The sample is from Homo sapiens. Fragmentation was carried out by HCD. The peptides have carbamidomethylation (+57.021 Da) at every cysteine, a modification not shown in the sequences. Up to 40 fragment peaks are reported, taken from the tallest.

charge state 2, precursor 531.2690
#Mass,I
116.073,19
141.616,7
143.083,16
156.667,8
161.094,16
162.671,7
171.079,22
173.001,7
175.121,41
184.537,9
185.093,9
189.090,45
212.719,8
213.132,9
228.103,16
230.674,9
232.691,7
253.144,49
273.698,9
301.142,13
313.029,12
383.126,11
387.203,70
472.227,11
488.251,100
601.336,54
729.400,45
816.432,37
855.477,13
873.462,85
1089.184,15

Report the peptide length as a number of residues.
The peptide is 10 residues long.

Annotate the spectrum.
y1+ +R = 175.12, y3+ +PD = 387.20, y4+ +T = 488.25, y5+ +L = 601.34, y6+ +Q = 729.40, y7+ +S = 816.43, y8+ +G = 873.46, b2+ +ST = 189.09, b2-H2O+ = 171.08, b3-H2O+ = 228.10, a2+ = 161.09

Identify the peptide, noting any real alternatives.
STGSQLTPDR
Estimated confidence: 0.99
Alternatives: none in contention

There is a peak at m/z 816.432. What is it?
The peak at m/z 816.432 belongs to y7+, i.e. the last 7 residues (SQLTPDR), charge 1+.

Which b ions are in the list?
b2.